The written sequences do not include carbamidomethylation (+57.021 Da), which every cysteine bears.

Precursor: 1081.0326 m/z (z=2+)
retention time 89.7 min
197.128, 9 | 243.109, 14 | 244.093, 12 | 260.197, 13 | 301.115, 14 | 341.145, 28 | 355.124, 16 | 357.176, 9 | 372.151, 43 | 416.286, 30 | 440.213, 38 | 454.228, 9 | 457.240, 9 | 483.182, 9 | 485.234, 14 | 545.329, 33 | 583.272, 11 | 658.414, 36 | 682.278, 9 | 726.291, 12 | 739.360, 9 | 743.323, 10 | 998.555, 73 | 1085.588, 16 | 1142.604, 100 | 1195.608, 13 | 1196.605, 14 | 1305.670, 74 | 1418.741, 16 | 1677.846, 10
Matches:
1. AGNEIEELYGSPQDIEGVIK (firm)
Modifications: none
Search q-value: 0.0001
Measured neutral mass: 2160.051 Da
Peaks accounted for:
197.128, 9 n/a | 243.109, 14 b3 | 244.093, 12 int NE | 260.197, 13 y2 | 301.115, 14 int GNE | 341.145, 28 int PQD | 355.124, 16 b4-NH3 | 357.176, 9 int NEI | 372.151, 43 b4 | 416.286, 30 y4 | 440.213, 38 n/a | 454.228, 9 int PQDI | 457.240, 9 a5 | 483.182, 9 n/a | 485.234, 14 b5 | 545.329, 33 y5 | 583.272, 11 int PQDIE | 658.414, 36 y6 | 682.278, 9 n/a | 726.291, 12 b7-NH3 | 739.360, 9 n/a | 743.323, 10 b7 | 998.555, 73 y9 | 1085.588, 16 y10 | 1142.604, 100 y11 | 1195.608, 13 n/a | 1196.605, 14 n/a | 1305.670, 74 y12 | 1418.741, 16 y13 | 1677.846, 10 n/a

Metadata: Taxonomy: Cajanus cajan. The sample: material: leaf. Digestion enzyme: trypsin. Instrument: Q Exactive HF.